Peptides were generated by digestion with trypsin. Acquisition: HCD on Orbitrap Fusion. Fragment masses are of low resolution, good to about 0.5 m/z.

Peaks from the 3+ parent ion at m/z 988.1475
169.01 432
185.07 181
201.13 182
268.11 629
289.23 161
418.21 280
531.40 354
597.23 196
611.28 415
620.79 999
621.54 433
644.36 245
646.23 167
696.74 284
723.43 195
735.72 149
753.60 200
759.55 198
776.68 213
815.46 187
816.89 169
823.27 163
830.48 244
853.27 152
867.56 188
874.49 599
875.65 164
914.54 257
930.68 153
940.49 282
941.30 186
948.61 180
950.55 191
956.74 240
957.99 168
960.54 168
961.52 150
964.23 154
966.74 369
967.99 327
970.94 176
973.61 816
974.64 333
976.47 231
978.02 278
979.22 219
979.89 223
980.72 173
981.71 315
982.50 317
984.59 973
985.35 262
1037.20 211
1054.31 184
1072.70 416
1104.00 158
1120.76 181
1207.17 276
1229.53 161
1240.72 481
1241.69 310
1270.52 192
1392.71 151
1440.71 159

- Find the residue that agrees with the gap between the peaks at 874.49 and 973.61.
  The separation is 99.12, consistent with valine (V) at residue mass 99.07.

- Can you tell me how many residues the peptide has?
  28 residues.

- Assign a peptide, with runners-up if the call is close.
  IAEDDFGSLGDTSTLAEPAVVDDLIENR
How sure: high
Alternatives: none in contention

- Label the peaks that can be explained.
  185.07	b2+
289.23	y2+
418.21	y3+
531.40	y4+
620.79	y11++
644.36	y5+
759.55	y6+
874.49	y7+
875.65	y7+ M+1
948.61	b9+
973.61	y8+
974.64	y8+ M+1
979.89	y18++
982.50	precursor-H2O+++
1072.70	y9+
1240.72	y11+
1241.69	y11+ M+1
1440.71	y13+

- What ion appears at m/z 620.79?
  The identity of the m/z 620.79 peak is y11++: the last 11 residues (PAVVDDLIENR), charge 2+.

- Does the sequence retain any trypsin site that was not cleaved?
  No missed sites.